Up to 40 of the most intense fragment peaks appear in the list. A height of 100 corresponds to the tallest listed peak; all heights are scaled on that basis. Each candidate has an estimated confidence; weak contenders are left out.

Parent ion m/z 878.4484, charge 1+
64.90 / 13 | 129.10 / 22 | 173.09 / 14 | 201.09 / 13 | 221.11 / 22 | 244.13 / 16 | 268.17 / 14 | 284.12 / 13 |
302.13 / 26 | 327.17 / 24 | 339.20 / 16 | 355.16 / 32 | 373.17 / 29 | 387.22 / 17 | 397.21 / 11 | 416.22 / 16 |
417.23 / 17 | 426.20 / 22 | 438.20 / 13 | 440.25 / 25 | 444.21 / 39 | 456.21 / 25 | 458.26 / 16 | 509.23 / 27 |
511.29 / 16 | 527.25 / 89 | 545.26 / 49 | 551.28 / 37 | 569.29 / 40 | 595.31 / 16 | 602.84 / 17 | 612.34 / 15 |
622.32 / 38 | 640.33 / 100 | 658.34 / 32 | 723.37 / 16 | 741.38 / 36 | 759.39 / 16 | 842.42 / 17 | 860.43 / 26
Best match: AETAATLTT
Estimated confidence: 99%
Precursor error: +2.1 ppm
Bonds covered: 7 of 8
Protein: Ribonucleoside-diphosphate reductase large subunit (RRM1, P23921)
Position in protein: 61-69
Taxon: Homo sapiens
Precursor neutral mass: 877.441 Da
Stretches of unproven order: A1-E2
Fragment matches: 173.09 [a2], 201.09 [b2], 221.11 [y2], 244.13 [int TAA], 302.13 [b3], 355.16 [b4-H2O], 373.17 [b4], 387.22 [int ATLT], 416.22 [a5], 417.23 [y4-H2O], 426.20 [b5-H2O], 444.21 [b5], 527.25 [b6-H2O], 545.26 [b6], 640.33 [b7-H2O], 658.34 [b7], 741.38 [b8-H2O], 759.39 [b8], 860.43 [prec-H2O]

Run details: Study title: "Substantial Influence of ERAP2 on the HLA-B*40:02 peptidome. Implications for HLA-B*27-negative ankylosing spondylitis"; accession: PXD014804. Sample: Homo sapiens. Sample details: strain: HMy2.C1R transfected with HLA-B*40:02; material: B lymphoblastoid cells; extract: HLA class I-bound peptides (W6/32 immunoaffinity, acid elution). No protease digestion was performed before the peptides were measured. Measured on Q Exactive (HCD).